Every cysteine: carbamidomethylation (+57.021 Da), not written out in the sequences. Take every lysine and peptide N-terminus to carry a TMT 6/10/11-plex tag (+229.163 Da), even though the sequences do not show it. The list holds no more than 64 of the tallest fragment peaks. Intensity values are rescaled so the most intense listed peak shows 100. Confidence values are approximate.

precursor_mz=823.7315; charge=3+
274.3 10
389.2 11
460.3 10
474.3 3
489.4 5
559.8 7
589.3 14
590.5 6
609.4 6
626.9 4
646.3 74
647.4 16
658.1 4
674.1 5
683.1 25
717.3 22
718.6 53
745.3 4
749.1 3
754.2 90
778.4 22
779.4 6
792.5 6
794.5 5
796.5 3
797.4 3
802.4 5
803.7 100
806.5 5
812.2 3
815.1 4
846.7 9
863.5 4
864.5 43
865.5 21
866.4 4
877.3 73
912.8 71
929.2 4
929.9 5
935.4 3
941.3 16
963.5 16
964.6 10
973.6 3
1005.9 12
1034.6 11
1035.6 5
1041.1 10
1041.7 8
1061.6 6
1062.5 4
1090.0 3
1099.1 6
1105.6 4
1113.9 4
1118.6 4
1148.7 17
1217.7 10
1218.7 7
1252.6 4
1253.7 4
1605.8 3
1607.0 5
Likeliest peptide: LMGSCPGEGVM(ox)AAVFAGEADVR
ID confidence: 99%
Not ruled out: n/a
Calculated monoisotopic mass: 2468.1701 Da; Mass error: +1.0 ppm; Share of listed intensity explained: 86%; Protein: Narbonolide/10-deoxymethynolide synthase PikA1 (PAPYR_8948, A0ABQ8U9J5); Taxon: Paratrimastix pyriformis; Measured neutral mass: 2468.173 Da; Stretches of unproven order: L1-M2, G3-C5, P6-E8, V21-R22
Fragment annotation: 274.3 (y2+), 389.2 (y3+), 460.3 (y4+), 589.3 (y5+), 646.3 (y6+), 717.3 (y7+), 864.5 (y8+), 963.5 (y9+), 1034.6 (y10+), 1105.6 (y11+), 1252.6 (y12+), 626.9 (y12++), 846.7 (y17++), 474.3 (b2+), 778.4 (b5+), 1061.6 (b8+), 1118.6 (b9+), 1217.7 (b10+), 683.1 (b11++), 718.6 (b12++), 754.2 (b13++), 1605.8 (b14+), 803.7 (b14++), 877.3 (b15++), 912.8 (b16++), 941.3 (b17++), 1005.9 (b18++), 1041.1 (b19++), 794.5 (b14-H2O++), 647.4 (y6+ iso1), 779.4 (b5+ iso1), 865.5 (y8+ iso1), 964.6 (y9+ iso1), 1035.6 (y10+ iso1), 1062.5 (b8+ iso1), 1218.7 (b10+ iso1), 1253.7 (y12+ iso1)

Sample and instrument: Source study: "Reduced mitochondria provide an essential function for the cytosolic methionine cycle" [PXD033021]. The biological source of the sample is Paratrimastix pyriformis. Experimental condition: material: cells; tmt channels: differential centrifugation subcellular fractions (LOPIT). The peptides result from digestion with trypsin. The mass spectrometer used was Orbitrap Fusion, with CID as the fragmentation method. The fragment scans are low resolution (about ±0.5 m/z).